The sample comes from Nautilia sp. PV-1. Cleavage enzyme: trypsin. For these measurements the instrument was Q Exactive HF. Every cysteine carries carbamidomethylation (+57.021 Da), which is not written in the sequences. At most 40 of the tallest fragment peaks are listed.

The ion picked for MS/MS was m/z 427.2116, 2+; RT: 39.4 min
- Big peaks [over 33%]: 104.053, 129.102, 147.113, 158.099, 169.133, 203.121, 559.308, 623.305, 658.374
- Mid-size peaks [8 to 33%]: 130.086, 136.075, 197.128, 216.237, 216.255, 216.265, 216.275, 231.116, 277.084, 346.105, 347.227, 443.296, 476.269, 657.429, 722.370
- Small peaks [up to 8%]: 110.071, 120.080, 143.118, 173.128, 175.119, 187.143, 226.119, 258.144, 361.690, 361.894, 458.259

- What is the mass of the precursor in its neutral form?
  Evaluating 2 × (m/z − 1.00728) gives 852.409 Da.

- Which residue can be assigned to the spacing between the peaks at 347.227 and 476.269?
  Taking the difference yields 129.042, in agreement with glutamate (E), residue mass 129.043.

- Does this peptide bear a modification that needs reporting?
  Yes, namely oxidation on M3.

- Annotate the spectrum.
  y1 +K (147.113); y3 +SI (347.227); y4 +E (476.269); y5 +M[Oxidation] (623.305); y6 +V (722.370); y6^2 (361.690); b2 +MV (231.116); y1-18 (129.102); y1-17 (130.086); y4-18 (458.259); y5-64 (559.308); y6-64 (658.374); a2 (203.121); int M[Oxidation]E (277.084); imm. M (104.053)

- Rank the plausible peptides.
  MVM[Oxidation]ESIK (99%)

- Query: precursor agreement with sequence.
  Referenced to the computed m/z of 427.2115, the error is +0.2 ppm.

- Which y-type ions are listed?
  y1, y3, y4, y5 and y6.

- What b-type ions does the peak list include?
  b2.